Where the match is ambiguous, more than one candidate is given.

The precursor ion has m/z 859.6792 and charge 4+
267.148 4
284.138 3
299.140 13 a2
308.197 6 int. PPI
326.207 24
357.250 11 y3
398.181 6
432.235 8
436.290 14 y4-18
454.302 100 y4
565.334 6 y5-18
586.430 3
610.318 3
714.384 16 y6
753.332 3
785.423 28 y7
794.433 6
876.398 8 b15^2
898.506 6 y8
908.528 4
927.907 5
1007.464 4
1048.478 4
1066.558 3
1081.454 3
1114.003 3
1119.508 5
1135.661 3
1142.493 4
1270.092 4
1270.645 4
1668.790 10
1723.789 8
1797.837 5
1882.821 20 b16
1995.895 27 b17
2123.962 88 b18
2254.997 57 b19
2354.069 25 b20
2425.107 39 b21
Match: YYESSGALRDMVQNHMLQMVALLAMEPPIK
Match confidence: 0.90
PTMs: none
Molecular formula: C151H243N39O44S4
Precursor mass error: +0.5 ppm
Share of listed intensity explained: 78%
Precursor neutral mass: 3434.688 Da
Residues whose order the peaks leave open: Y1-H15, M25-E26, P28-K30

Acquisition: The sample analysed here came from Priestia megaterium NBRC 15308 = ATCC 14581. Experimental condition: strain: NBRC 15308 (ATCC 14581). Digestion protease: trypsin. For these measurements the instrument was Q Exactive.